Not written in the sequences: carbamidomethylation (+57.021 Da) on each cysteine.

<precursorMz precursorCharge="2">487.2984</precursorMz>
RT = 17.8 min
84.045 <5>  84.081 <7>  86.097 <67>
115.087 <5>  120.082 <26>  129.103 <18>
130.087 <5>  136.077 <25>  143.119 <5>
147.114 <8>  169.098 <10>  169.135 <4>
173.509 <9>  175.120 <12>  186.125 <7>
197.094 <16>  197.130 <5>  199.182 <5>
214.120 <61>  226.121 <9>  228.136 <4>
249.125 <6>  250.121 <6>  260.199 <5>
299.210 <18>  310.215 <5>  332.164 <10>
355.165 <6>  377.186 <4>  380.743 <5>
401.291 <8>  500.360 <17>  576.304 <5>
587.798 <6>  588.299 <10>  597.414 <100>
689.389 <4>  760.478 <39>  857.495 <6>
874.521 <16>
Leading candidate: VNYPVLIR - near certain, 99%
Monoisotopic mass: 972.5757 Da | Precursor mass error: +6.8 ppm | Intensity explained: 71% | Protein: Carbamoyl phosphate synthase arginine-specific large chain (CPA2, P03965) | Measured neutral mass: 972.582 Da | Residues the ladder does not order: none
Identified fragments: L/I immonium 86.097 | Y immonium 136.077 | int(PV-CO) 169.135 | y1 175.120 | a2 186.125 | b2-NH3 197.094 | int(PV) 197.130 | b2 214.120 | y5^2+ 299.210 | int(PVL) 310.215 | b3 377.186 | y6^2+ 380.743 | y3 401.291 | y4 500.360 | y5 597.414 | y6 760.478 | y7-NH3 857.495 | y7 874.521

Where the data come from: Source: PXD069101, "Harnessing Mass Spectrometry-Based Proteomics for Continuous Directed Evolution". Species of origin: Saccharomyces cerevisiae. Yeast OrthoRep populations carrying the Arabidopsis methionine synthases AtMS1 or AtMS2 were continuously evolved under rising selenomethionine in methionine-free medium. Label-free untargeted proteomics compared evolved with unevolved (starter) populations of each enzyme to assess target enzyme abundance and host methionine metabolic adaptation. Protein digestion was performed with trypsin. Fragmentation mode: HCD.